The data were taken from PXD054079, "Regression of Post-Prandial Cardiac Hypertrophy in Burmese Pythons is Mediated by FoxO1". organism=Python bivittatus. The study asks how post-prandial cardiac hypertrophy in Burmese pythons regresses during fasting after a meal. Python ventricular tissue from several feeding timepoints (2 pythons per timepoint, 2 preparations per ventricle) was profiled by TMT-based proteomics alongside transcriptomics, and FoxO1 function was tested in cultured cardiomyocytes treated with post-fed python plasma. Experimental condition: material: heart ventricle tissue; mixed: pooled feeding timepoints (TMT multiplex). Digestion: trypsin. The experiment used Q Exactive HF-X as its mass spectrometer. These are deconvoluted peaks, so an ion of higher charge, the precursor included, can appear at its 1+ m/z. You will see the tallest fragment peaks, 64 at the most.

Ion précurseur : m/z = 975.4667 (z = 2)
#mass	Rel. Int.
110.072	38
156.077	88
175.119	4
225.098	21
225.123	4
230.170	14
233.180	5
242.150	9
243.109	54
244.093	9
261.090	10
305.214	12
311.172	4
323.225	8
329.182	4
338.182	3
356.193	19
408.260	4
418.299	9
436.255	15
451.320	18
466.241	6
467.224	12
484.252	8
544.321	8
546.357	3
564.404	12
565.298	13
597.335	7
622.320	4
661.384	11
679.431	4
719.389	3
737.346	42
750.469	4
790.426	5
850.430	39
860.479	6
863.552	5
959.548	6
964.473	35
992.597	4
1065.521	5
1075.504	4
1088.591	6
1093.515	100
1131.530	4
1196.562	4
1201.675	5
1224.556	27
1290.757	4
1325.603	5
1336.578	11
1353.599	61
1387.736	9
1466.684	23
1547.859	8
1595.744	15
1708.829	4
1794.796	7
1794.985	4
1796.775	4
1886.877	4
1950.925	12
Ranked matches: {"[TMTpro]-MEGDLNEMEIQLSH": 0.99}
Modifications: a TMTpro tag on the N-terminus; Molecular formula: C75[13C]7H133N19[15N]2O29S2; Theoretical neutral mass: 1948.9195 Da; Matched intensity: 76%; Cleavages seen: 13 of 13; Specificity: one end was not made by the enzyme; Order not shown by the fragments: none
What each peak is: y1 (156.077), y2 (243.109), y3 (356.193), y4 (484.252), y5 (597.335), b1 (436.255), b2 (565.298), b3 (622.320), b4 (737.346), b5 (850.430), b6 (964.473), b7 (1093.515), b8 (1224.556), b9 (1353.599), b10 (1466.684), y2-H2O (225.098), y3-H2O (338.182), y4-H2O (466.241), y4-NH3 (467.224), y10-NH3 (1196.562), b7-H2O (1075.504), b9-NH3 (1336.578), a1 (408.260), a7 (1065.521), a9 (1325.603), internal-IQ (242.150), internal-NE (244.093), internal-EM (261.090), internal-QLS-H2O (311.172), internal-QLS (329.182), immonium H (110.072), whole tag (305.214)